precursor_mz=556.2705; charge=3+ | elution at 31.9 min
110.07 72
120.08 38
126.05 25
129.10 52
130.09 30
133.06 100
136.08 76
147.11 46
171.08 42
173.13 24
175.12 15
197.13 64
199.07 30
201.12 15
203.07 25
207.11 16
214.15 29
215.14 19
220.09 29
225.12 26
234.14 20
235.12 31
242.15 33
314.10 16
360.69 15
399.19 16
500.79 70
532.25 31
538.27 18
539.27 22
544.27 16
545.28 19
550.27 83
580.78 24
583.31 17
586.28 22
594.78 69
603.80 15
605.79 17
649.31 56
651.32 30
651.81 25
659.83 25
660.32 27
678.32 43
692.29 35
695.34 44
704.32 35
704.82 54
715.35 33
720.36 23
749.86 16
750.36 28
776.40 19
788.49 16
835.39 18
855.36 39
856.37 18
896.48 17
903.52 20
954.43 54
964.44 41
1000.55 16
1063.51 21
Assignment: QLQSFVEDHFTTSK [very likely]
Chemical formula: C74H111N19O25
Precursor mass error: -6.1 ppm
Intensity explained: 35%
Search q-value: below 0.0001
Precursor neutral mass: 1665.790 Da
Order not fixed by the main ion series: Q1-L2, F10-T12
Labelled peaks: 147.11 (y1), 234.14 (y2), 583.31 (y5), 720.36 (y6), 360.69 (y6^2+), 835.39 (y7), 964.44 (y8), 1063.51 (y9), 532.25 (y9^2+), 605.79 (y10^2+), 649.31 (y11^2+), 242.15 (b2), 129.10 (y1-H2O), 130.09 (y1-NH3), 704.82 (y12-NH3^2+), 225.12 (b2-NH3), 214.15 (a2), 550.27 (p-H2O^3+), 110.07 (H immonium), 120.08 (F immonium)

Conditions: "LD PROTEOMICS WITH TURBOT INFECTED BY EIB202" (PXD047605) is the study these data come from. Organism of origin: Scophthalmus maximus. Sample details: material: liver lipid droplets; time: 48 hours post-injection; treatment: PBS injection (control). Digestion was done with trypsin. Note that the data were acquired on Q Exactive HF with HCD fragmentation.